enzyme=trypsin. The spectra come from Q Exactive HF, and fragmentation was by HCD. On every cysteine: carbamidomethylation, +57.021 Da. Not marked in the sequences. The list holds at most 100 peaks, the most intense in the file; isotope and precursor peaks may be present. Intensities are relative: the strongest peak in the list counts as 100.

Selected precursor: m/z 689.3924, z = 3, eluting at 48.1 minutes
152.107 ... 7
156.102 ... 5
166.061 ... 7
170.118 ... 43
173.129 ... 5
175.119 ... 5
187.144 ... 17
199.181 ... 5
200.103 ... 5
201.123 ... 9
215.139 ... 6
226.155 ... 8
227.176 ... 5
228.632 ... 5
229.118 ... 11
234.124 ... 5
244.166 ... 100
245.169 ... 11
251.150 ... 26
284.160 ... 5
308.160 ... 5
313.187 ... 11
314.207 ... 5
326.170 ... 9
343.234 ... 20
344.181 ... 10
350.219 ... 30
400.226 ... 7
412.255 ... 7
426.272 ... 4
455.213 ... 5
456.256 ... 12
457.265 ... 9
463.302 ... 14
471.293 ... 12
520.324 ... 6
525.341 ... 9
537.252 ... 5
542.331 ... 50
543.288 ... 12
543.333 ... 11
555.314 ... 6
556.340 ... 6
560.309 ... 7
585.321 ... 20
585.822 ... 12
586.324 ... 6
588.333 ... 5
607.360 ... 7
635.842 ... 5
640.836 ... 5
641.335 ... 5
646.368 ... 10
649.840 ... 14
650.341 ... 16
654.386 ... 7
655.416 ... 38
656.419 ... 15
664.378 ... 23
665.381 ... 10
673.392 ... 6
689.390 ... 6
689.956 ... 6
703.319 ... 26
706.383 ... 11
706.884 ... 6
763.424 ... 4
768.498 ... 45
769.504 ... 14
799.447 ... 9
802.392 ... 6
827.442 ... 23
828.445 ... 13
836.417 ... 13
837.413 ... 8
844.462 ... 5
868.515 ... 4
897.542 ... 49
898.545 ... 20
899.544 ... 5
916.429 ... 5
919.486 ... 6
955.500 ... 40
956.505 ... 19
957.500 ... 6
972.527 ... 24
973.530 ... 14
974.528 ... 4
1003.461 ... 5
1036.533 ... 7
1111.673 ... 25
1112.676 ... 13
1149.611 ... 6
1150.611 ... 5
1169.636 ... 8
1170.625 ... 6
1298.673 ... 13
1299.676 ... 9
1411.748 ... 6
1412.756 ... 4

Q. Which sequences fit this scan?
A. IHVLGSGYQK[+86.0368]ELLAQVPK - highly likely

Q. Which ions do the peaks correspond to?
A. y2+ (244.17), y3+ (343.23), y4+ (471.29), y5+ (542.33), y6+ (655.42), y7+ (768.50), y8+ (897.54), y9+ (1111.67), y9++ (556.34), b2+ (251.15), b3+ (350.22), b4+ (463.30), b5+ (520.32), b6+ (607.36), b7+ (664.38), b8+ (827.44), b9+ (955.50), b10+ (1169.64), b10++ (585.32), b11+ (1298.67), b11++ (649.84), b12+ (1411.75), b12++ (706.38), y2-H2O+ (226.16), b7-H2O+ (646.37), b11-H2O++ (640.84), a8+ (799.45), parent+++ (689.39), int. LL-CO (199.18), int. AQ (200.10), int. LL (227.18), int. LAQ (313.19), int. K[+86.0368]E-H2O (326.17), int. K[+86.0368]E (344.18), int. LAQV (412.26), int. LLAQ (426.27), int. K[+86.0368]EL (457.27), y2+ M+1 (245.17), y5+ M+1 (543.33), b10++ M+1 (585.82), b10++ M+2 (586.32), b11-H2O++ M+1 (641.34), b11++ M+1 (650.34), y6+ M+1 (656.42), b7+ M+1 (665.38), b12++ M+1 (706.88), y7+ M+1 (769.50), b8+ M+1 (828.45), y8+ M+1 (898.55), y8+ M+2 (899.54), b9+ M+1 (956.51), b9+ M+2 (957.50), y9+ M+1 (1112.68), b11+ M+1 (1299.68), b12+ M+1 (1412.76)

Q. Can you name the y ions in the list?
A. y2, y3, y4, y5, y6, y7, y8 and y9.

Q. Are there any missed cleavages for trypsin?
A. There are none.

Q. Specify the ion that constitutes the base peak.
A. The peak at m/z 244.166 is the ion y2+, which here means the last 2 residues (PK), charge 1+.

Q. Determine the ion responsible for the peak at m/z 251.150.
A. m/z 251.150 is identified as b2+, representing the first 2 residues (IH), charge 1+.